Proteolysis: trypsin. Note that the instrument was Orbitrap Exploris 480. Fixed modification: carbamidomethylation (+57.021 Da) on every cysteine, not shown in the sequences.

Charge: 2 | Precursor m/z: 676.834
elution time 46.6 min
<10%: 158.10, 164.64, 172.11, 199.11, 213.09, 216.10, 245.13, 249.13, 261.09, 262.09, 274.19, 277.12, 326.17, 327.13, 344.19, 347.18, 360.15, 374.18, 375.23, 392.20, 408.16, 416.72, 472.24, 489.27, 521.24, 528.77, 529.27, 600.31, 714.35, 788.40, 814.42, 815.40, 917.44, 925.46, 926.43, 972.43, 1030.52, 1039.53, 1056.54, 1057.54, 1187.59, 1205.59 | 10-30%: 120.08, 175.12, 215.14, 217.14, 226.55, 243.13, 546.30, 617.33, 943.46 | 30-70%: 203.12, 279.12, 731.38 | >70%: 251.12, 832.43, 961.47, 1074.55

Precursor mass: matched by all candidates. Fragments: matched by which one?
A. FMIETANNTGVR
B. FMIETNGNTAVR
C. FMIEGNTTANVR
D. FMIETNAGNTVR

D, namely FMIETNAGNTVR.

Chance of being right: 0.99
Fragment ions: 120.08 [F immonium] | 175.12 [y1+] | 215.14 [IE-CO internal] | 216.10 [TN internal] | 217.14 [MI-CO internal] | 243.13 [IE internal] | 245.13 [MI internal] | 251.12 [a2+] | 274.19 [y2+] | 279.12 [b2+] | 375.23 [y3+] | 392.20 [b3+] | 416.72 [y8++] | 489.27 [y4+] | 521.24 [b4+] | 528.77 [y10-H2O++] | 529.27 [y5-NH3+] | 546.30 [y5+] | 600.31 [y6-NH3+] | 617.33 [y6+] | 714.35 [y7-NH3+] | 731.38 [y7+] | 814.42 [y8-H2O+] | 815.40 [y8-NH3+] | 832.43 [y8+] | 943.46 [y9-H2O+] | 961.47 [y9+] | 1056.54 [y10-H2O+] | 1074.55 [y10+] | 1187.59 [y11-H2O+] | 1205.59 [y11+]